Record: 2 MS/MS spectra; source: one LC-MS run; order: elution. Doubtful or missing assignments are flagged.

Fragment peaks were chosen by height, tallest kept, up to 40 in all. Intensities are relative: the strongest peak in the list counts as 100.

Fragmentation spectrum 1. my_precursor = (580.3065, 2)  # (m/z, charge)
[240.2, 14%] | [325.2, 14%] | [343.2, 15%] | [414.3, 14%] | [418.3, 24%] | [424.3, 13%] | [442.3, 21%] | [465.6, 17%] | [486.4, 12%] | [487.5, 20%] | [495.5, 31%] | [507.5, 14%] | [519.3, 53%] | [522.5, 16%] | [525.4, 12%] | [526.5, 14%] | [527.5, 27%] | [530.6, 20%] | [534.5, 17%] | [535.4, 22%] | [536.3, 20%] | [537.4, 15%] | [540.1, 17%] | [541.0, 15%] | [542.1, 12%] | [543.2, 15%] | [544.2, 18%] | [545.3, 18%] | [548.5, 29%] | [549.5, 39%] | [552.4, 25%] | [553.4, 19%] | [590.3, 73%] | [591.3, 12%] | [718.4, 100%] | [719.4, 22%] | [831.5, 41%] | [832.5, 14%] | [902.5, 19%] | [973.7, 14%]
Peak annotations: no assignments
Sequence: no confident match

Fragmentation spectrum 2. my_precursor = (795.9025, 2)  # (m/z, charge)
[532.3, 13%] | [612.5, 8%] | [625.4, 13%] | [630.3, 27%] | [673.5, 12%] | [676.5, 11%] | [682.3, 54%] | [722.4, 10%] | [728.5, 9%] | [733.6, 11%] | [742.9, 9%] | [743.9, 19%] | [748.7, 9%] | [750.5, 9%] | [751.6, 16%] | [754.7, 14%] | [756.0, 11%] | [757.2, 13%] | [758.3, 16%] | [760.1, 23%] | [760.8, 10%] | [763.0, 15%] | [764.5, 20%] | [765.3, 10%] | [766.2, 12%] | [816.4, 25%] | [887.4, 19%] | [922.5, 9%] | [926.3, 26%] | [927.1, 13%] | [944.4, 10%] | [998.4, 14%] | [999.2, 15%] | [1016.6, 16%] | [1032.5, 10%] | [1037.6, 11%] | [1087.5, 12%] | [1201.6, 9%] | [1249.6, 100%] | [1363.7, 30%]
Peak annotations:
* 630.3 = y6
* 816.4 = y7
* 887.4 = y8
* 1016.6 = y9
* 758.3 = b7-NH3
* 1087.5 = y10
* 944.4 = b8-NH3
* 1201.6 = y11
Sequence: LYLNAEAWGVDSPR
Confidence: highly likely
Modifications: none
Matched intensity: 19%

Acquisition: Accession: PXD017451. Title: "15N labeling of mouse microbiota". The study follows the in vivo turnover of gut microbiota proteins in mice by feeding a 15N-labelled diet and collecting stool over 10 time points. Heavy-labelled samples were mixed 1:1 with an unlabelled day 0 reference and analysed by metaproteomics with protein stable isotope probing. Sample details: organism: Mus musculus gut microbiota; material: stool; treatment: 15N-labelled diet; mixture: labelled sample plus unlabelled day 0 reference. Peptides were generated by digestion with trypsin. Peptides were fragmented with CID and the spectra were recorded on LTQ Orbitrap Elite. Fragment masses are of low resolution, good to about 0.5 m/z.